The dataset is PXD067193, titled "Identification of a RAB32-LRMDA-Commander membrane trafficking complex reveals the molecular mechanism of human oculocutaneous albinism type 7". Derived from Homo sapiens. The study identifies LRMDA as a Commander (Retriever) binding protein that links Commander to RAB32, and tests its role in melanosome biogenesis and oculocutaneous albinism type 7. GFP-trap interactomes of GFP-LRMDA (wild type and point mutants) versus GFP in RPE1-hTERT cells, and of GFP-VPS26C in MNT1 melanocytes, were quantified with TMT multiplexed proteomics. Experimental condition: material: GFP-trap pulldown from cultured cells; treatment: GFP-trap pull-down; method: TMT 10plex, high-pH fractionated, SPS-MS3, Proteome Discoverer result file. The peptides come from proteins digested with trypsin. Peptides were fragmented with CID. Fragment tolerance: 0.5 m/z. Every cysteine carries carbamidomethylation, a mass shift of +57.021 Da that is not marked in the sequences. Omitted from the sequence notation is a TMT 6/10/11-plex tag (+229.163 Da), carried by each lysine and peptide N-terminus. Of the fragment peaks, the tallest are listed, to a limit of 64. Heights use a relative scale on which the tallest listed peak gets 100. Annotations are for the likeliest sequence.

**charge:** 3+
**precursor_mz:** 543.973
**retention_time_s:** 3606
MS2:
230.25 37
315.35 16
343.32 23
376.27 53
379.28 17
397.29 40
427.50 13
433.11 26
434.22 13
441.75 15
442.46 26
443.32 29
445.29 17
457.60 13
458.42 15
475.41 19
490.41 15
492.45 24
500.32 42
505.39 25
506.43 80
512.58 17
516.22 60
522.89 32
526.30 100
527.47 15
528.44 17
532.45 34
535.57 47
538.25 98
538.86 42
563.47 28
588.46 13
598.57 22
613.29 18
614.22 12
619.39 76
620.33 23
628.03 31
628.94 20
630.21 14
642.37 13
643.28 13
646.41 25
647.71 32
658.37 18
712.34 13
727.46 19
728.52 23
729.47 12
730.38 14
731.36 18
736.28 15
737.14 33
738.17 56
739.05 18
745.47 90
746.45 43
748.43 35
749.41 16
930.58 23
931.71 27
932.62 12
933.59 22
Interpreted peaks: 376.27: y1; 505.39: y2; 619.39: y3; 748.43: y4; 443.32: y5++; 343.32: b1; 658.37: b4; 745.47: b5; 441.75: b6++; 506.43: b7++; 563.47: b8++; 628.03: b9++; 730.38: y4-H2O; 731.36: y4-NH3; 315.35: a1; 538.25: precursor-H2O+++; 620.33: y3 iso1; 746.45: b5 iso1; 749.41: y4 iso1
Proposed sequence: LMALSHENEK, 99%
Formula: C65[13C]8H122N16[15N]2O21S
Monoisotopic mass: 1628.8962 Da
Intensity explained: 39%
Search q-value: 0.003
Precursor neutral mass: 1628.897 Da
Order taken from the database: M2-L4